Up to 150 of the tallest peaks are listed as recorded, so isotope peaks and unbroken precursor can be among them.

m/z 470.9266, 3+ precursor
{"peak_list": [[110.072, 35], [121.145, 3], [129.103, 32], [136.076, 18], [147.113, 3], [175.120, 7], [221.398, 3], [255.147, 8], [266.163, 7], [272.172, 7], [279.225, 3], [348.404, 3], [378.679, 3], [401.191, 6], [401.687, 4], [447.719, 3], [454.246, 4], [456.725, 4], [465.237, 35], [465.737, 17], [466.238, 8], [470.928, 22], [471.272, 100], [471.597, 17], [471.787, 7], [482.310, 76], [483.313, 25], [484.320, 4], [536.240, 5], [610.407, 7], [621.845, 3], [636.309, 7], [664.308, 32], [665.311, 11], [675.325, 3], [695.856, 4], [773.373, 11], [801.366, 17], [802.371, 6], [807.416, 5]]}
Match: RESYQHKPIPR [secure, 99%]
Molecular formula: C62H99N21O17
Explained intensity: 65%
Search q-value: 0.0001
Observed mass: 1409.758 Da
Fragment annotation: 110.07 -> imm(H) | 136.08 -> imm(Y) | 175.12 -> y1 | 255.15 -> y2-17 | 266.16 -> HK internal | 272.17 -> y2 | 401.19 -> b6^2 | 456.73 -> b7-17^2 | 465.24 -> b7^2 | 465.74 -> b7^2 13C | 466.24 -> b7^2 13C2 | 470.93 -> precursor^3 | 482.31 -> y4 | 483.31 -> y4 13C | 484.32 -> y4 13C2 | 536.24 -> b4 | 610.41 -> y5 | 636.31 -> a5 | 664.31 -> b5 | 665.31 -> b5 13C | 773.37 -> a6 | 801.37 -> b6 | 802.37 -> b6 13C

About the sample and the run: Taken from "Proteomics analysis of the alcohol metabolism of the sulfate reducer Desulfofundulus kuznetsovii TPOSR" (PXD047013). Sample species: Desulfofundulus sp. TPOSR. The sample: strain: TPOSR (DSM 110707); genome: GCF_011393055.1; material: cells; treatment: lactate (20 mM) as electron donor; time: mid-exponential phase. The peptides come from proteins digested with trypsin. MS instrument: Orbitrap Exploris 480 | fragmentation: HCD.